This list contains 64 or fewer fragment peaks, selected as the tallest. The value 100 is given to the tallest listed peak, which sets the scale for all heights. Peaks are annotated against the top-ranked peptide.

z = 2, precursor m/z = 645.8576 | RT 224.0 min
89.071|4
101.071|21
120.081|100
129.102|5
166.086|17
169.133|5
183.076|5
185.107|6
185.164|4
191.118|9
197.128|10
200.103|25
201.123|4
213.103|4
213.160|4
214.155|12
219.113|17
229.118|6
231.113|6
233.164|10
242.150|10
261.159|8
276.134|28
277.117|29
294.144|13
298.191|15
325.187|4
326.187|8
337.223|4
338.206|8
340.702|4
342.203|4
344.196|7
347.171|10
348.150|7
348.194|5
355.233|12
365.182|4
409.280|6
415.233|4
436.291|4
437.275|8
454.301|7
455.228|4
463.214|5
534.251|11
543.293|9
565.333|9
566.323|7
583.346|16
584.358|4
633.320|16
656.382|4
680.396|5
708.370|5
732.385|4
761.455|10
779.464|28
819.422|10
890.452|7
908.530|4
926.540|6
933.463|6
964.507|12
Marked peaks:
m/z 166.086: y1 +F
m/z 294.144: y2 +Q
m/z 365.182: y3 +A
m/z 708.370: y6 +PVF
m/z 242.150: b2 +QI
m/z 355.233: b3 +L
m/z 454.301: b4 +V
m/z 583.346: b5 +E
m/z 680.396: b6 +P
m/z 779.464: b7 +V
m/z 926.540: b8 +F
m/z 276.134: y2-H2O
m/z 277.117: y2-NH3
m/z 347.171: y3-H2O
m/z 337.223: b3-H2O
m/z 338.206: b3-NH3
m/z 436.291: b4-H2O
m/z 437.275: b4-NH3
m/z 565.333: b5-H2O
m/z 566.323: b5-NH3
m/z 761.455: b7-H2O
m/z 908.530: b8-H2O
m/z 101.071: a1
m/z 214.155: a2
m/z 169.133: internal PV-CO
m/z 185.164: internal LV-CO
m/z 191.118: internal FA-CO
m/z 197.128: internal PV
m/z 200.103: internal AQ
m/z 201.123: internal VE-CO
m/z 213.160: internal LV
m/z 219.113: internal FA
m/z 229.118: internal VE
m/z 342.203: internal LVE
m/z 344.196: internal PVF
m/z 415.233: internal PVFA
m/z 543.293: internal PVFAQ
m/z 120.081: immonium F
What it could be: {"QILVEPVFAQF": "very high, 99%"}
PTMs: none
Chemical formula: C63H95N13O16
Calculated monoisotopic mass: 1289.7020 Da
Mass error: -1.0 ppm
Explained intensity: 73%
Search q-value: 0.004
Observed mass: 1289.701 Da
Termini: one end was not made by the enzyme
Residues whose order the peaks leave open: Q1-I2

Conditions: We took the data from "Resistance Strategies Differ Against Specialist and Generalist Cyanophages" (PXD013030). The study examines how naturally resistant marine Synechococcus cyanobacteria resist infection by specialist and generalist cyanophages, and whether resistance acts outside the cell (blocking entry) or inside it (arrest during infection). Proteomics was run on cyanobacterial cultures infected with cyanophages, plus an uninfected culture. Digestion: trypsin. Fragmentation: HCD; instrument: Q Exactive.